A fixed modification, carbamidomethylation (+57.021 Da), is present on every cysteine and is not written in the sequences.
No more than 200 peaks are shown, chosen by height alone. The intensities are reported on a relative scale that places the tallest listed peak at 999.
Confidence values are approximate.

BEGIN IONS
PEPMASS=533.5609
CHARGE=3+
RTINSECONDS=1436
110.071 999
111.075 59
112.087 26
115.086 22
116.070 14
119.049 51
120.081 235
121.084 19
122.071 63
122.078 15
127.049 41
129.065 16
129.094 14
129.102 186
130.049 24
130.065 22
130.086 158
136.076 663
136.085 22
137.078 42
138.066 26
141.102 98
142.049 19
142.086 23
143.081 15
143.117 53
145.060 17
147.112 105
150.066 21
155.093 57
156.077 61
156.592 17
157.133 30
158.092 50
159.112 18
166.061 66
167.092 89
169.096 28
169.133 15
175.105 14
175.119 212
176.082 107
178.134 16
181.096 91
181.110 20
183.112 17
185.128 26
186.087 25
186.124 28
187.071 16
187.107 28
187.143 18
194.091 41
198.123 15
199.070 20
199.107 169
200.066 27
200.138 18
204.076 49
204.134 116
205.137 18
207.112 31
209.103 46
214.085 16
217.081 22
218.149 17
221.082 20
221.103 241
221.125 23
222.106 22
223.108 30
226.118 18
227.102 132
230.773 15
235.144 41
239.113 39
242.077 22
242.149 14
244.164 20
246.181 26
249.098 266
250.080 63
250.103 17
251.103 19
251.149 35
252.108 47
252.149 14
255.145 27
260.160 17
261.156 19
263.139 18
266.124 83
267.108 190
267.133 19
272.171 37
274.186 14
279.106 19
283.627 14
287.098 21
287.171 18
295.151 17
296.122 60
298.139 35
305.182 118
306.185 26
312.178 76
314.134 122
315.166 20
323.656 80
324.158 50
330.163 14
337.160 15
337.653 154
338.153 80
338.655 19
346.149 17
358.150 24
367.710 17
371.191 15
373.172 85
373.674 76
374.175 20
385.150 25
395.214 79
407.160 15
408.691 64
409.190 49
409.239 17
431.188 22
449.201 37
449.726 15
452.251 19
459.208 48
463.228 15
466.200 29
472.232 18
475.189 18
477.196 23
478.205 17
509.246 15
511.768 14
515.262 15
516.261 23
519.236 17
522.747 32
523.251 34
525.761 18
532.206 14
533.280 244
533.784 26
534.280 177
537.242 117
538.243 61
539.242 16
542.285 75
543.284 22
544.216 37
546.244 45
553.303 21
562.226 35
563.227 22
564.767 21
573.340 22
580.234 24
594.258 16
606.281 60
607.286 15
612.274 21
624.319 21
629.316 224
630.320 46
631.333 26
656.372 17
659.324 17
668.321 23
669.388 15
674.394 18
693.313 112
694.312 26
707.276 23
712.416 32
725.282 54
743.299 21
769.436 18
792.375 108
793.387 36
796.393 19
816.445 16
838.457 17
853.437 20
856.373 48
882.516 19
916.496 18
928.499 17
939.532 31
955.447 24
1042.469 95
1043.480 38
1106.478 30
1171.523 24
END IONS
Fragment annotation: 175.119 -> y1 +R, 312.178 -> y2 +H, 156.592 -> y2^2, 459.208 -> y3 +M[+15.9949], 606.281 -> y4 +F, 693.313 -> y5 +S, 856.373 -> y6 +Y, 1106.478 -> y8 +SY, 267.108 -> b2 +EH, 580.234 -> b5 +PES, 743.299 -> b6 +Y, 158.092 -> y1-NH3, 295.151 -> y2-NH3, 395.214 -> y3-CH4SO, 542.285 -> y4-CH4SO, 629.316 -> y5-CH4SO, 792.375 -> y6-CH4SO, 955.447 -> y7-CH4SO, 1042.469 -> y8-CH4SO, 1171.523 -> y9-CH4SO, 249.098 -> b2-H2O, 346.149 -> b3-H2O, 475.189 -> b4-H2O, 562.226 -> b5-H2O, 725.282 -> b6-H2O, 239.113 -> a2, 296.122 -> int PES-H2O, 314.134 -> int PES, 477.196 -> int PESY, 110.071 -> immonium H, 112.087 -> immonium R-NH3, 120.081 -> immonium F, 136.076 -> immonium Y, 111.075 -> immonium H iso1, 121.084 -> immonium F iso1, 137.078 -> immonium Y iso1, 250.103 -> b2-H2O iso1, 543.284 -> y4-CH4SO iso1, 563.227 -> b5-H2O iso1, 607.286 -> y4 iso1, 630.320 -> y5-CH4SO iso1, 694.312 -> y5 iso1, 1043.480 -> y8-CH4SO iso1
Best hit: EHPESYYSFM[+15.9949]HR
Confidence: high, 99%
Other possibilities: none found
Modifications: oxidation on M10 | Calculated monoisotopic mass: 1597.6620 Da | Precursor error: -0.7 ppm | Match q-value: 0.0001 | Organism: Escherichia coli | Stretches of unproven order: E1-H2, P3-E4

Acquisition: The specimen is from Escherichia coli. Digest: trypsin. Acquisition: HCD on Q Exactive.